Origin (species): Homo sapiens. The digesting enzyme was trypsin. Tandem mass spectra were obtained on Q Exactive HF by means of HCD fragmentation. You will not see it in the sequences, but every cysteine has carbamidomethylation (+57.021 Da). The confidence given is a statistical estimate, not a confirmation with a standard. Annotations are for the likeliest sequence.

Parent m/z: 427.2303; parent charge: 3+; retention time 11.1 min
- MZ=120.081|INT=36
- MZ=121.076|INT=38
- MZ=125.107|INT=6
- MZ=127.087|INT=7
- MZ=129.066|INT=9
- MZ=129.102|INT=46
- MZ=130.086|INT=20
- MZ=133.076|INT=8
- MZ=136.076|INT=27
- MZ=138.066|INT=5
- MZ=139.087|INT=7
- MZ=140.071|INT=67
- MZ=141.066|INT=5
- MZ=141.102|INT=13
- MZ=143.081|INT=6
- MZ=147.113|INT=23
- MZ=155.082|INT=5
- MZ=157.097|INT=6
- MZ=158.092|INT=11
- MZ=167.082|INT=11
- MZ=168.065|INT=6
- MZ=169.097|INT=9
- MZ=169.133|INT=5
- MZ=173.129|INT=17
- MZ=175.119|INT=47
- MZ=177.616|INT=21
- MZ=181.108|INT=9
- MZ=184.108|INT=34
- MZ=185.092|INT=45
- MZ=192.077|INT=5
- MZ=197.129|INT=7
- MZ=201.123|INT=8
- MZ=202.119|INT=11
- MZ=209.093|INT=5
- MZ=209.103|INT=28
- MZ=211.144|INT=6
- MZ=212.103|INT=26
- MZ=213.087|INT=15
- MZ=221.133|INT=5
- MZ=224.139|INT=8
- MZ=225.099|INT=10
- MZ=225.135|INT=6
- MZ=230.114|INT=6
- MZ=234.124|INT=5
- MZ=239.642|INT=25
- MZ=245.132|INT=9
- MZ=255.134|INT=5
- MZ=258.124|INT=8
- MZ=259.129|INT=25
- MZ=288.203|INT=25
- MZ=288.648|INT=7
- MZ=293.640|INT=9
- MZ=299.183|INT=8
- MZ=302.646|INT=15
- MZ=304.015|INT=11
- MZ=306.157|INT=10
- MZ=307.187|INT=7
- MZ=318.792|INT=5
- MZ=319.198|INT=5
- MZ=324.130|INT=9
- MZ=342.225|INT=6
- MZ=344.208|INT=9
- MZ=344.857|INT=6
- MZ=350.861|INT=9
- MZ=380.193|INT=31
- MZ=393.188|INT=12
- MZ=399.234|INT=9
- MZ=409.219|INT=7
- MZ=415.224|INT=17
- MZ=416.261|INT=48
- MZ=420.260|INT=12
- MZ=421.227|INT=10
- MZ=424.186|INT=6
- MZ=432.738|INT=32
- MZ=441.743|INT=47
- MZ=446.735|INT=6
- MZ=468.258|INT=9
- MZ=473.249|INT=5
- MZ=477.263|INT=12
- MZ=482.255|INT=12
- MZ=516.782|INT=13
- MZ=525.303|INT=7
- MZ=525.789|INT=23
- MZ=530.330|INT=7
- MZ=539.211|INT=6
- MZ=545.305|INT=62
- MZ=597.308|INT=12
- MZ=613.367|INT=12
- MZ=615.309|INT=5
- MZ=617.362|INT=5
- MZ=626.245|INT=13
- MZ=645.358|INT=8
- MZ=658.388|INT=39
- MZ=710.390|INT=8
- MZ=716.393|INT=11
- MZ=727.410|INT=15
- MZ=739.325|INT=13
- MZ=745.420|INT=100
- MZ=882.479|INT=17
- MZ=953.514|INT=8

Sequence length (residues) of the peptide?
The peptide has 11 residues.

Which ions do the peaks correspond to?
m/z 175.119: y1 +R
m/z 288.203: y2 +L
m/z 416.261: y3 +Q
m/z 545.305: y4 +E
m/z 658.388: y5 +L
m/z 745.420: y6 +S
m/z 882.479: y7 +H
m/z 441.743: y7++
m/z 953.514: y8 +A
m/z 477.263: y8++
m/z 525.789: y9++ +P
m/z 350.861: y9+++
m/z 230.114: b2 +QT
m/z 158.092: y1-NH3
m/z 399.234: y3-NH3
m/z 727.410: y6-H2O
m/z 432.738: y7-H2O++
m/z 468.258: y8-H2O++
m/z 516.782: y9-H2O++
m/z 212.103: b2-H2O
m/z 213.087: b2-NH3
m/z 380.193: b4-H2O
m/z 259.129: b5-H2O++
m/z 302.646: b6-H2O++
m/z 202.119: a2
m/z 421.227: parent-H2O+++
m/z 141.102: internal-PA-CO
m/z 169.097: internal-PA
m/z 173.129: internal-SL-CO
m/z 181.108: internal-AH-CO
m/z 201.123: internal-SL
m/z 209.103: internal-AH
m/z 225.099: internal-HS
m/z 306.157: internal-PAH
m/z 393.188: internal-PAHS
m/z 409.219: internal-AHSL

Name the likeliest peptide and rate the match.
QTPAHSLEQLR
Probability: 99%
Close rivals: none